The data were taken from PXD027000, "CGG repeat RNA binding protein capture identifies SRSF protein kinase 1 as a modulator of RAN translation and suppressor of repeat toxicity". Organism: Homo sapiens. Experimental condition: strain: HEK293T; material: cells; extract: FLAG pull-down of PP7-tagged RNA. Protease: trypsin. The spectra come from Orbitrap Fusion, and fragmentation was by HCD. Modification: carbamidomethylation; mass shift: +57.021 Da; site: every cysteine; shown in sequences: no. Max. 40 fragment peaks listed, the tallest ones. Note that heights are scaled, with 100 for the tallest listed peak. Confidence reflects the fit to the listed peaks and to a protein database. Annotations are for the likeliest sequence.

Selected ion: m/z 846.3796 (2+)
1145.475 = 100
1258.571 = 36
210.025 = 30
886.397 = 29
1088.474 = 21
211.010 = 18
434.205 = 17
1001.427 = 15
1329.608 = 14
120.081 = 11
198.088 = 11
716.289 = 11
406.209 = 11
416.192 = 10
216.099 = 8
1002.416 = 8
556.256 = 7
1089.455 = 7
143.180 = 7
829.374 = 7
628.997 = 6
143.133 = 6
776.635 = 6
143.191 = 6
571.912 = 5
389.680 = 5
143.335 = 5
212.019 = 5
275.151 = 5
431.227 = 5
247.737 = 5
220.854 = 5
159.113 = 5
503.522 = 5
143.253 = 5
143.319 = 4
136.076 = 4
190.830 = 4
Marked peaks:
120.081,imm. F
198.088,b3-H2O+
216.099,b3+
406.209,a5+
416.192,b5-H2O+
434.205,b5+
556.256,y4+
716.289,y5+
829.374,y6+
886.397,y7+
1001.427,y8+
1088.474,y9+
1145.475,y10+
1258.571,y11+
1329.608,y12+
Best candidate: GSAFAIGSDGLCCQSR[Label:13C(6)]
Estimated confidence: confident, 99%
Competing matches: none close
Molecular formula: C61[13C]6H108N22O25S2 | Calculated mass: 1690.7499 Da | Precursor mass error: -3.1 ppm | Share of listed intensity explained: 66% | Bonds covered: 10 of 15 | Protein: ATP-dependent RNA helicase DDX1 (DDX1, Q92499) | Position in protein: 99-114 | Organism: Homo sapiens | Observed mass: 1690.745 Da